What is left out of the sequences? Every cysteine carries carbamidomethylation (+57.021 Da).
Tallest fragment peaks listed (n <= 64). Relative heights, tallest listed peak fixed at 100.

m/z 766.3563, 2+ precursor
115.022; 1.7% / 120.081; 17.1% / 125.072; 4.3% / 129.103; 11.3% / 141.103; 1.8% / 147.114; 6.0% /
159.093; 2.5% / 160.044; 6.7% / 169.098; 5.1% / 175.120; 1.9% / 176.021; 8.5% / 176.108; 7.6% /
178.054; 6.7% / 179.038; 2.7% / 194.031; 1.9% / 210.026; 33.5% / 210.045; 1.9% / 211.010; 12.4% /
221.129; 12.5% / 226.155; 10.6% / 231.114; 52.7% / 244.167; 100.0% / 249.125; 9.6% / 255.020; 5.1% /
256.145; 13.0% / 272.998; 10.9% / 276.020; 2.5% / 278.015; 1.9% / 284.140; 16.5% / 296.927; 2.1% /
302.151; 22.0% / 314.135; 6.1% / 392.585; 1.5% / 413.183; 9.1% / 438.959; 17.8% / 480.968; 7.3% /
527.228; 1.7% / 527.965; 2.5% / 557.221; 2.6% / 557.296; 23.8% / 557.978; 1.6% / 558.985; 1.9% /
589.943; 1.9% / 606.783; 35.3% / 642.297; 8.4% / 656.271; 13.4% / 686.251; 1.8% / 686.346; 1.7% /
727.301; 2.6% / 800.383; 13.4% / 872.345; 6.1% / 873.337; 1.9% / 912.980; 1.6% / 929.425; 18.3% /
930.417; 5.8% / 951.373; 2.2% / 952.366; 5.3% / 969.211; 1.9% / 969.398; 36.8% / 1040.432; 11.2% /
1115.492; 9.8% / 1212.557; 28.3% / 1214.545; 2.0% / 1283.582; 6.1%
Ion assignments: imm(F) 120.081 | y1-H2O 129.103 | internal AP-CO 141.103 | y1 147.114 | imm(W) 159.093 | internal AP 169.098 | a2 221.129 | y2-H2O 226.155 | b2-H2O 231.114 | y2 244.167 | b2 249.125 | internal PW-CO 256.145 | internal PW 284.140 | b3-H2O 302.151 | internal PTD 314.135 | internal PWE 413.183 | internal PWEN 527.228 | y5 557.296 | y10 2+ 606.783 | y11 2+ 642.297 | internal PWENE 656.271 | y6 686.346 | y7 800.383 | y8 929.425 | y10 1212.557
Candidate peptides:
#1 FTAPWENEPTDPK, confident, 99%
Formula: C70H98N16O23
Calculated monoisotopic mass: 1530.6991 Da
Precursor error: -0.7 ppm
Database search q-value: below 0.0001
Precursor neutral mass: 1530.698 Da

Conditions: Cleavage enzyme: trypsin. Spectra from Q Exactive.